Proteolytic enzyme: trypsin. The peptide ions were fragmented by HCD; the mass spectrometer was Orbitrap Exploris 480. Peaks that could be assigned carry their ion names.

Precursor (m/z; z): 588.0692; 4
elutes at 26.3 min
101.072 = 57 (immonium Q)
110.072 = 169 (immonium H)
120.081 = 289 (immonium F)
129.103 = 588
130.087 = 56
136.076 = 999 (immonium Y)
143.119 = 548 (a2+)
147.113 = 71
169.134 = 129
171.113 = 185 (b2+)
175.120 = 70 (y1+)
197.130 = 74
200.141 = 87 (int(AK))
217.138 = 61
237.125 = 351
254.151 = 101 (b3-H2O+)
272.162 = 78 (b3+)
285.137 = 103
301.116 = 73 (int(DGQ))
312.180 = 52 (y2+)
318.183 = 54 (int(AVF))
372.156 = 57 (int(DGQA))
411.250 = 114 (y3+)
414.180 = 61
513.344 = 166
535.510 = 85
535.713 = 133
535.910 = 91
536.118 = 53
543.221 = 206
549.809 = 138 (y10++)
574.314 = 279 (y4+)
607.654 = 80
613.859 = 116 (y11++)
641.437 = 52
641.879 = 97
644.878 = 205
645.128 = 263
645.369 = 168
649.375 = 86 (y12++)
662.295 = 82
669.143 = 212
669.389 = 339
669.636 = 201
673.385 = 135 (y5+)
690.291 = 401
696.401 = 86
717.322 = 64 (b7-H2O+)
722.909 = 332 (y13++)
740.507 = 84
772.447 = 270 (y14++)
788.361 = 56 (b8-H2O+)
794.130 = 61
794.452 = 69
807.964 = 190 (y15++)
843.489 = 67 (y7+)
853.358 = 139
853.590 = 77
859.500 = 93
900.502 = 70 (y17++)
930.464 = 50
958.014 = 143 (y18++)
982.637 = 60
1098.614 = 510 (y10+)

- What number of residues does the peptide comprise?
  22 residues long.

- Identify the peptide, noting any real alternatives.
  GLTYDGQAVFAKPGTGIVYVHR
How sure: 0.99

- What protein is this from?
  DUF4198 domain-containing protein (C3Y92_17885, A0A4P6HQF3, Solidesulfovibrio carbinolicus), residues 85 to 106.

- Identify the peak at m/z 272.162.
  The identity of the m/z 272.162 peak is b3+: the first 3 residues (GLT), charge 1+.